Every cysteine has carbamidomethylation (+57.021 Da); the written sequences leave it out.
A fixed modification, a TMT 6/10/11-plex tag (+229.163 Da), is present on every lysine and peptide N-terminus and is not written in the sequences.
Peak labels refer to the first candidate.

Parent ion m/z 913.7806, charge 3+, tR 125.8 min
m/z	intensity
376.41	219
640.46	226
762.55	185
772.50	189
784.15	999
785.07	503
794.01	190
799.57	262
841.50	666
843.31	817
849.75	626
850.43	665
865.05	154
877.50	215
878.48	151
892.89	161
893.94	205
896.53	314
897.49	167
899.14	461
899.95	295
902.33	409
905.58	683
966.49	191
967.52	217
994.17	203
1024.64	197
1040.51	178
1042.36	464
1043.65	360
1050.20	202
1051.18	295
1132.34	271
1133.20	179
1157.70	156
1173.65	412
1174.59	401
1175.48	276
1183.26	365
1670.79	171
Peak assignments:
376.41	y1
640.46	y3
849.75	b5
899.14	b13-H2O++
1132.34	b17++
1157.70	b8-H2O
1173.65	b18-H2O++ or y18++
Best hit: YMPDLTPQYVDDM(+15.99)DGLYTK, 0.50 or YM(+15.99)PDLTPQYVDDMDGLYTK, 0.40
The fragments leave the site open.
From protein: Polynucleotide 5'-hydroxyl-kinase NOL9 (NOL9, Q5SY16); Neutral mass: 2738.320 Da

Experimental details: Derived from Homo sapiens. Protein cleavage by trypsin. Instrument: Orbitrap Fusion Lumos (fragmentation by CID). Fragments were measured at unit resolution, so match them within 0.5 m/z.